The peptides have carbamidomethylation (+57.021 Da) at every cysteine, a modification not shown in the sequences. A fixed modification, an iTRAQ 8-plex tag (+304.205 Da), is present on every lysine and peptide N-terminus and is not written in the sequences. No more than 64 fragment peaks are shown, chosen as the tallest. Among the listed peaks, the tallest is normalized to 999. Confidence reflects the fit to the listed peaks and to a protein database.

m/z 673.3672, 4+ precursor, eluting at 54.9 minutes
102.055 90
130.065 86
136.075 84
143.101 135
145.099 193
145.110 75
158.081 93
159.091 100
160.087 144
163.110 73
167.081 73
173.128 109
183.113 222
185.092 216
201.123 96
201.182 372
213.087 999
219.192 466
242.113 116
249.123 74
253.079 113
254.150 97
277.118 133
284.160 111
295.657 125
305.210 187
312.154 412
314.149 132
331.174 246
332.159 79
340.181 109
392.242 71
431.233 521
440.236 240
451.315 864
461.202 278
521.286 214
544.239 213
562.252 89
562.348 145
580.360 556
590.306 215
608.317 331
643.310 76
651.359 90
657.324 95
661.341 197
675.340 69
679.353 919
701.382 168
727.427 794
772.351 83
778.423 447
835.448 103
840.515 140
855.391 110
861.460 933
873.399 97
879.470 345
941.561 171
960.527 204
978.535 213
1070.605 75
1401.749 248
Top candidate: SESAVTVPDVPSFETLFEK 99%
Mods: only the fixed ones
Elemental formula: C108[13C]14H192N26[15N]2O39
Monoisotopic mass: 2689.4312 Da
Cleavages seen: 14 of 18
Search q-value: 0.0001
Precursor neutral mass: 2689.440 Da
Residues the ladder does not order: P8-V10, P11-F13
Ions assigned:
internal PD	213.087
b6-H2O	861.460
b4	679.353
y1	451.315
y3	727.427
y2	580.360
b5	778.423
internal VPD	312.154
b6	879.470
b3	608.317
internal PSFE	461.202
y9	1401.749
internal VT-H2O	183.113
internal PS	185.092
b3-H2O	590.306
b2	521.286
b7	978.535
b7-H2O	960.527
b4-H2O	661.341
tag ion	305.210
y5	941.561
y9 2+	701.382
y2-H2O	562.348
y4	840.515
internal FE	277.118
internal PSF-H2O	314.149
internal VPS	284.160
internal VT-CO	173.128
internal VT	201.123
imm(E)	102.055
a4	651.359
internal PSFET	562.252
internal PSF	332.159
internal PDVPSF	643.310
y6	1070.605
internal FE-CO	249.123
internal PS-H2O	167.081
b1	392.242

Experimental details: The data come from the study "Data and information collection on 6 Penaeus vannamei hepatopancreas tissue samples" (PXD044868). The sample was obtained from Penaeus vannamei. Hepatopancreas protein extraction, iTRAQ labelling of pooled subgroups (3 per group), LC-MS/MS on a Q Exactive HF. Conditions of this sample: material: hepatopancreas; treatment: white spot syndrome virus infection; time: 12 h post infection. The enzyme used for digestion was trypsin. MS instrument: Q Exactive HF.